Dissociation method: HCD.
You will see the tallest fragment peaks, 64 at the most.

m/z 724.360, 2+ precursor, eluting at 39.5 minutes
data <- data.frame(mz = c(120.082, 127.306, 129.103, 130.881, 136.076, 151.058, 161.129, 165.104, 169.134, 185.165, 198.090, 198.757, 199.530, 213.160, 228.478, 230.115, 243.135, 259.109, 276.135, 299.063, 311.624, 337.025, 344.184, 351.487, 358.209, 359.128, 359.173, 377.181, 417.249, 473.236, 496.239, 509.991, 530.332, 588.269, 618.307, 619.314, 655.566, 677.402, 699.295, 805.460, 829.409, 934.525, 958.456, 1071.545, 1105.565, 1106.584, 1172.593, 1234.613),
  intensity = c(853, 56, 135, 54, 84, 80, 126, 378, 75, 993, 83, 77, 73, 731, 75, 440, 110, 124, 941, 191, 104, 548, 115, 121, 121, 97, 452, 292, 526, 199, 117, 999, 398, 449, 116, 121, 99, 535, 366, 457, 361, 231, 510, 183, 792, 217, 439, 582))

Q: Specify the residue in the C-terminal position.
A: N, asparagine.

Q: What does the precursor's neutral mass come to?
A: Mass (neutral) 1446.705 Da, computed as (m/z − 1.00728) × 2.

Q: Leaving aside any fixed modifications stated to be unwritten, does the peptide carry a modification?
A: Reportable modification: yes; deamidation on N8.

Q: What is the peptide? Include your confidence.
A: FQTIELQN[Deamidated]DKPN 0.99

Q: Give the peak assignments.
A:
230.115 y(2) +PN
358.209 y(3) +K
473.236 y(4) +D
588.269 y(5) +N[Deamidated]
829.409 y(7) +LQ
958.456 y(8) +E
1071.545 y(9) +I
1172.593 y(10) +T
276.135 b(2) +FQ
377.181 b(3) +T
619.314 b(5) +IE
699.295 y(6)-NH3
259.109 b(2)-NH3
359.173 b(3)-H2O
344.184 internal-TIE
120.082 immonium F

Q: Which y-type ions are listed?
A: y2, y3, y4, y5, y7, y8, y9 and y10.

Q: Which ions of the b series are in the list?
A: b2, b3 and b5.